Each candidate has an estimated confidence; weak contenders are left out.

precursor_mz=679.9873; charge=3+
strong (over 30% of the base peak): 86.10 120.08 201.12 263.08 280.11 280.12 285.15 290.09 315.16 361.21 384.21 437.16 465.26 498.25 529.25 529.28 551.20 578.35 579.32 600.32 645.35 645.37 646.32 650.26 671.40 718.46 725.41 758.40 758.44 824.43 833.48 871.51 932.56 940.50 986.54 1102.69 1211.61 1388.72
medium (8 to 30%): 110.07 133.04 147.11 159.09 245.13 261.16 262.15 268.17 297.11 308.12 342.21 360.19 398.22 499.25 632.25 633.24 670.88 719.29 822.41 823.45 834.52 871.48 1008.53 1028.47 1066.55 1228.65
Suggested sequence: C[Carbamidomethyl]FENVC[Carbamidomethyl]ELDLIFHVDK
Certainty: confident, 99%
Other candidates: -
Calculated monoisotopic mass: 2036.9336 Da
Matched intensity: 33%
Bond coverage: 10 of 15
Protein: AP-3 complex subunit sigma-1 (AP3S1, Q92572)
Residues: 100-115
Protein's organism: Homo sapiens
Observed mass: 2036.940 Da
Residues the ladder does not order: C1-E3, E7-L8, F12-H13, V14-D15
Labelled peaks: 86.10 imm(L/I); 110.07 imm(H); 133.04 a1; 147.11 y1; 280.11 a2; 342.21 internal LDL; 361.21 y3; 437.16 b3; 551.20 b4; 632.25 b5-H2O; 633.24 b5-NH3; 645.35 y5; 650.26 b5; 758.44 y6; 871.51 y7; 986.54 y8; 1228.65 y10; 1388.72 y11

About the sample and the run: The biological material was derived from Homo sapiens. The digesting enzyme was trypsin. Recorded on TripleTOF 5600.